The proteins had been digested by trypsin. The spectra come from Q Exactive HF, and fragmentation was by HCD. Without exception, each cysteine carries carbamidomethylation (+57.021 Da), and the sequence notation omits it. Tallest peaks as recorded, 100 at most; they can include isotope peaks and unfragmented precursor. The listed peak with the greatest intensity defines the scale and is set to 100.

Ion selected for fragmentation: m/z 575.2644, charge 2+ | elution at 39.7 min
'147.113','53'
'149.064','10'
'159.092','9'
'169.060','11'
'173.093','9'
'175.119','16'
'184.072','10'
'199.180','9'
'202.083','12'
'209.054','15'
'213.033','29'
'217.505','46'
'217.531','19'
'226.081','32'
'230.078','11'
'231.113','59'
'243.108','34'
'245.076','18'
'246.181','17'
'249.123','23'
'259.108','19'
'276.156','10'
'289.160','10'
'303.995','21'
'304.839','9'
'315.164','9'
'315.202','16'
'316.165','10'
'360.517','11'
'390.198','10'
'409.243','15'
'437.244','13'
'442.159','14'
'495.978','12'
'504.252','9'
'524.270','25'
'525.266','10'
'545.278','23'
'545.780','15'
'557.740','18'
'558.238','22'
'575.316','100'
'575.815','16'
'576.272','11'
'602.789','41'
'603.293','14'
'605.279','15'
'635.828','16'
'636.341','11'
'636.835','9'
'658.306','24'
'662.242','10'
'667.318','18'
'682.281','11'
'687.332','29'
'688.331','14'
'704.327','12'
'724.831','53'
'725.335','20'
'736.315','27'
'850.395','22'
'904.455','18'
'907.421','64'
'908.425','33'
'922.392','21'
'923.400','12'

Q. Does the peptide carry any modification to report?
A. No reportable modification.

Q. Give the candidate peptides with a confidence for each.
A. {"NQGYYDYVK": "firm, 99%"}

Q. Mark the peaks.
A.
  147.11 y1
  226.08 b2-NH3
  243.11 b2
  246.18 y2
  409.24 y3
  442.16 int. YYD
  524.27 y4
  687.33 y5
  688.33 y5+i
  850.40 y6
  907.42 y7
  908.43 y7+i

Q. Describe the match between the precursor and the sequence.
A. Theory gives m/z 575.2642; the error is then +0.4 ppm.

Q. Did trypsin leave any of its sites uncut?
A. There are none.